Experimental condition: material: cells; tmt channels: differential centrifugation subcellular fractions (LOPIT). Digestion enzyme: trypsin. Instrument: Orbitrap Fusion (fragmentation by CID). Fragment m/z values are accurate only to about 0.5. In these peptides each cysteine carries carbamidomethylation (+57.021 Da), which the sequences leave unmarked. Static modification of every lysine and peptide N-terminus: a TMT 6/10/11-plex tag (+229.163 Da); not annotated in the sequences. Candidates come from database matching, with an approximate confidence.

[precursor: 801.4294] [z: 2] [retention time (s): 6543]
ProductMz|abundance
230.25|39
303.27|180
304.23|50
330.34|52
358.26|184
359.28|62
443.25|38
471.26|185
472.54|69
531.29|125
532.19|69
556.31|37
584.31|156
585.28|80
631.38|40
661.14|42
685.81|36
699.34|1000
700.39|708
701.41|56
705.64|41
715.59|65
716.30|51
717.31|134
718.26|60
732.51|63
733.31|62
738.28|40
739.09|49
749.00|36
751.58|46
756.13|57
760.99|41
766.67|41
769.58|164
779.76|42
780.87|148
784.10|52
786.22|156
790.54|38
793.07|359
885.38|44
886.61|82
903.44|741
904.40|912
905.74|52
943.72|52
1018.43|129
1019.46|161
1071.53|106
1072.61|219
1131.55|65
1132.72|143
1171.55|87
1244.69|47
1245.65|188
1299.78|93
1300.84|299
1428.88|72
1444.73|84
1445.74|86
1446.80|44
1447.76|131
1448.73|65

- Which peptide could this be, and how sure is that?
  QLIDWGEVEQR
P(correct): 0.99

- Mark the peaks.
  {"303.27": "y2 +QR", "531.29": "y4 +VE", "717.31": "y6 +GE", "903.44": "y7 +W", "1018.43": "y8 +D", "1131.55": "y9 +I", "1244.69": "y10 +L", "358.26": "b1 +Q", "471.26": "b2 +L", "584.31": "b3 +I", "699.34": "b4 +D", "1071.53": "b7 +WGE", "1299.78": "b9 +VE", "330.34": "a1", "443.25": "a2", "556.31": "a3", "585.28": "b3 iso1", "718.26": "y6 iso1"}

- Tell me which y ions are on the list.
  y2, y4, y6, y7, y8, y9 and y10.